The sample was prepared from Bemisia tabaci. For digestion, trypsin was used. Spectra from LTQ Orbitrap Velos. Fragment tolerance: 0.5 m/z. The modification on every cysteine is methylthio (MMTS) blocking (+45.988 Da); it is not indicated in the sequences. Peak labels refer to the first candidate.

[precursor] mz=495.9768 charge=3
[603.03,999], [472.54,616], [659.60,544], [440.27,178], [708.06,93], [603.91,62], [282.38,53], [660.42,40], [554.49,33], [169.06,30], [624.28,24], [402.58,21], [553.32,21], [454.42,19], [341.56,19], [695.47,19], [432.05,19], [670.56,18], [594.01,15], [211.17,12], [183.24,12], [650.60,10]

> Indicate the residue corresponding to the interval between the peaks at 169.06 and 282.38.
The two peaks differ by 113.32; this matches leucine or isoleucine (L/I), residue mass 113.08.

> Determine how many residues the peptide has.
15 amino acid residues.

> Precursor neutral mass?
1484.909 Da, i.e. (m/z − 1.00728) × 3.

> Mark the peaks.
y(5) at 553.32, y(6) at 624.28, y(7) at 695.47, y(11)++ at 554.49, y(12)++ at 603.03, y(12)+++ at 402.58, y(13)++ at 659.60, y(13)+++ at 440.27, y(14)++ at 708.06, y(14)+++ at 472.54, b(2) at 169.06, b(3) at 282.38

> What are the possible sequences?
1. APLPLVSLAAVLGHK: 99%

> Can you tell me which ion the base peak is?
m/z: 603.03 | Ion: y(12)++ | Description: the last 12 residues (PLVSLAAVLGHK), charge 2+

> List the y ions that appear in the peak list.
y5, y6, y7, y11, y12, y13 and y14.